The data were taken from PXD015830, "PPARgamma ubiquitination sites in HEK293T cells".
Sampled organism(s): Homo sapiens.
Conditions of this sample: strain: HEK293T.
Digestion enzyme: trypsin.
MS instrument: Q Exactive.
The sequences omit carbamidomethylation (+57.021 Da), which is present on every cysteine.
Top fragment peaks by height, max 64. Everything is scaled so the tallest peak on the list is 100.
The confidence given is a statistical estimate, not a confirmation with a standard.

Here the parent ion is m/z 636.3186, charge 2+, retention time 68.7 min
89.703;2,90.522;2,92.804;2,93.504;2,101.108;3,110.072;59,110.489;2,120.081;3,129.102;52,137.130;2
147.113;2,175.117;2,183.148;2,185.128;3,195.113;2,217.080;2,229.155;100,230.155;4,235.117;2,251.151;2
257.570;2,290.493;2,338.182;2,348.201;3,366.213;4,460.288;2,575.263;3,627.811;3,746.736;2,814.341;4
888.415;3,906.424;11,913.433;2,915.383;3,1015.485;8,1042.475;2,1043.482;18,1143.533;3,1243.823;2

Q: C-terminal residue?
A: Leucine or isoleucine, L/I.

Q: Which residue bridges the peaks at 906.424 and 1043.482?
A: Measured gap 137.058 versus residue mass 137.059: a match to histidine (H).

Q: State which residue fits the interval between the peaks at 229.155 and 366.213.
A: A residue mass of 137.059, that of histidine (H), matches the observed gap of 137.058.

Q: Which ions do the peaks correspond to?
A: y2 +PL = 229.155 | y3 +H = 366.213 | y10 = 1143.533 | b5 = 575.263 | b8 +MSL = 906.424 | b9 +H = 1043.482 | y3-H2O = 348.201 | b8-H2O = 888.415 | a1 = 101.108 | a9 = 1015.485 | internal TD = 217.080 | internal HP = 235.117 | internal LH = 251.151 | internal SLH = 338.182 | imm. H = 110.072

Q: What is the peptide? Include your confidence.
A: KTETDMSLHPL
Estimated confidence: very strong

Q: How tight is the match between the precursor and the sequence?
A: theoretical_mz=636.3186; error=-0.1 ppm.

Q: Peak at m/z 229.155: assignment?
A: That's y2 at m/z 229.155, in other words the last 2 residues (PL), charge 1+.

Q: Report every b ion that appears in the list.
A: b5, b8 and b9.

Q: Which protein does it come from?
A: Peroxisome proliferator-activated receptor gamma (PPARG, P37231), residues 486 to 496.